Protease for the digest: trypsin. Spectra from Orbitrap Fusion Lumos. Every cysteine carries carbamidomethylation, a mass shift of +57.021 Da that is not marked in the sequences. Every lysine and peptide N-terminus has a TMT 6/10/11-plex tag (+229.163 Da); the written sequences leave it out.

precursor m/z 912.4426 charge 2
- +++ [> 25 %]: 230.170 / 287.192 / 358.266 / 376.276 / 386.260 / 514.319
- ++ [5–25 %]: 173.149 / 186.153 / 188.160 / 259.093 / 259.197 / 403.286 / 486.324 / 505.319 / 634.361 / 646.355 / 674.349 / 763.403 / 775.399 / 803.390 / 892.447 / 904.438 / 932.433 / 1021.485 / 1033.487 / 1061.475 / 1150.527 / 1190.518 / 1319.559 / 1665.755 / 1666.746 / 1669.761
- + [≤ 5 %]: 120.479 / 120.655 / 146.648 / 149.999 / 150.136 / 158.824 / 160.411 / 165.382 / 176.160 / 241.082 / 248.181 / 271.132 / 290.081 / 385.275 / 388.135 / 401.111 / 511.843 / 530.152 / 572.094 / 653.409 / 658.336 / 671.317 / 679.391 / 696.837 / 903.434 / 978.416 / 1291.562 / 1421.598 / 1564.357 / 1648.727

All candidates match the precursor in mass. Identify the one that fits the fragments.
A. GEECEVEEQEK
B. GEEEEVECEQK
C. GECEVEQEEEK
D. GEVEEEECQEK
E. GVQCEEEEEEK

Result: E, GVQCEEEEEEK.

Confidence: confident, 99%
Assigned peaks:
y1 +K: 376.276
y2 +E: 505.319
y3 +E: 634.361
y4 +E: 763.403
y5 +E: 892.447
y6 +E: 1021.485
y7 +E: 1150.527
b1 +G: 287.192
b2 +V: 386.260
b3 +Q: 514.319
b4 +C: 674.349
b5 +E: 803.390
b6 +E: 932.433
b7 +E: 1061.475
b8 +E: 1190.518
b9 +E: 1319.559
y9-NH3: 1421.598
a1: 259.197
a2: 358.266
a3: 486.324
a4: 646.355
a5: 775.399
a6: 904.438
a7: 1033.487
a9: 1291.562
parent-H2O++: 903.434
internal-EE-H2O: 241.082
internal-EE: 259.093
internal-CE: 290.081
internal-EEE: 388.135
cleaved tag: 230.170